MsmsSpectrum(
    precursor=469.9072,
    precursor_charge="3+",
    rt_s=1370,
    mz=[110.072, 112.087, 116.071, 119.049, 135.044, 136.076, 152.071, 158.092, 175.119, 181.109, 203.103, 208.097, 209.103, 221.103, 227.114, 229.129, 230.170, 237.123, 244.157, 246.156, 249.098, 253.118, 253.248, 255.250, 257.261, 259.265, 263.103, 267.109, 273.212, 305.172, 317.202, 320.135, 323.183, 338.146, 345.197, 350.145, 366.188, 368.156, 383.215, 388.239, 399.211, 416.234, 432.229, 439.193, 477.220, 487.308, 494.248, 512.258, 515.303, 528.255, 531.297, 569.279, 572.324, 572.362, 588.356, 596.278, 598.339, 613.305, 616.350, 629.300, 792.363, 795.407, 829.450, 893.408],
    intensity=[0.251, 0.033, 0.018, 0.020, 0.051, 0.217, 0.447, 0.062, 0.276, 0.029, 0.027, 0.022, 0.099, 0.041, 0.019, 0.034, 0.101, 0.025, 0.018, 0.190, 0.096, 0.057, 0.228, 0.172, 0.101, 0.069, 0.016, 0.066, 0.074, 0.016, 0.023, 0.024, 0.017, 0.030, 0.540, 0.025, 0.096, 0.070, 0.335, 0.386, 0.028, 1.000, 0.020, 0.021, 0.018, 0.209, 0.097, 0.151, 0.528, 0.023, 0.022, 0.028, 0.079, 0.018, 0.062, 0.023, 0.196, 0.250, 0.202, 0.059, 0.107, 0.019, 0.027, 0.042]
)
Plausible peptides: unidentified

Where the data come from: Taxon: Lathyrus oleraceus subsp. oleraceus. Conditions of this sample: material: seed protein isolate. The proteins were cleaved with trypsin. Instrument | Q Exactive.